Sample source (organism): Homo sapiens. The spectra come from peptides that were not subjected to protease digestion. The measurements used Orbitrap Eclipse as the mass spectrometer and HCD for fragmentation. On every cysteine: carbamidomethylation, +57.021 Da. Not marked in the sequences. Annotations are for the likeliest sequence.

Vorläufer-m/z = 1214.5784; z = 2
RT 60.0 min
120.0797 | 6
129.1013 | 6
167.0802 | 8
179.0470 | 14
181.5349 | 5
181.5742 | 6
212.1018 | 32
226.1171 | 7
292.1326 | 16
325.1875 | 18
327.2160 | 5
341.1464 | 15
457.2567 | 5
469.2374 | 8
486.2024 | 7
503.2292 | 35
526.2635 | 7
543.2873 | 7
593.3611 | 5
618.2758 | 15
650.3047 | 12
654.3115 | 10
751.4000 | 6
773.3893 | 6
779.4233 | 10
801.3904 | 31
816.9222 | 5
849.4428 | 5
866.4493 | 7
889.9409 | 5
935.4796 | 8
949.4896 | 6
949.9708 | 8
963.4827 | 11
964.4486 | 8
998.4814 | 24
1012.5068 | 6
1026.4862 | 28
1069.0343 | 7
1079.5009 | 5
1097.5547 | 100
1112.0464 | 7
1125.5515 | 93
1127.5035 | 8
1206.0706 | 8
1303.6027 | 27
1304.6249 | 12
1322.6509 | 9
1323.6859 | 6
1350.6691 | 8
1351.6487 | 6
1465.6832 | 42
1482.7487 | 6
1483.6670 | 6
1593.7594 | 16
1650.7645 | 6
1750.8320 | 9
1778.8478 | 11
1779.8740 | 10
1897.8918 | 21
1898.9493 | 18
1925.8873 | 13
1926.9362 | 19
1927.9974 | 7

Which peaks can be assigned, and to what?
1097.5547 = a_10; 1125.5515 = b_10; 1465.6832 = b_14; 503.2292 = y_4; 212.1018 = int PN; 1026.4862 = b_9; 1303.6027 = y_12; 325.1875 = int PNL; 1593.7594 = b_15; 292.1326 = y_2; 341.1464 = int PGAD; 179.0470 = y_1; 650.3047 = y_5; 963.4827 = y_8; 1778.8478 = b_17; 779.4233 = b_7; 1206.0706 = precursor-NH3^2; 1350.6691 = b_13; 486.2024 = y_4-NH3; 866.4493 = b_8; 226.1171 = int PGA; 526.2635 = int PGADKG; 1069.0343 = b_20^2; 120.0797 = immonium F; 889.9409 = b_17^2; 327.2160 = b_3; 457.2567 = b_4-NH3

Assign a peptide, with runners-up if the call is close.
VARFFSASCVPGADKGQFPNLC
Estimated probability: 99%
Alternatives: -

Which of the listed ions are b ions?
b3, b7, b8, b9, b10, b13, b14, b15, b17 and b20.

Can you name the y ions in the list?
y1, y2, y4, y5, y8 and y12.

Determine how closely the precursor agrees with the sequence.
The calculated m/z comes out at 1214.5805, for an error of -1.7 ppm.

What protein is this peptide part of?
Lactotransferrin (LTF, P02788), residues 168 to 189.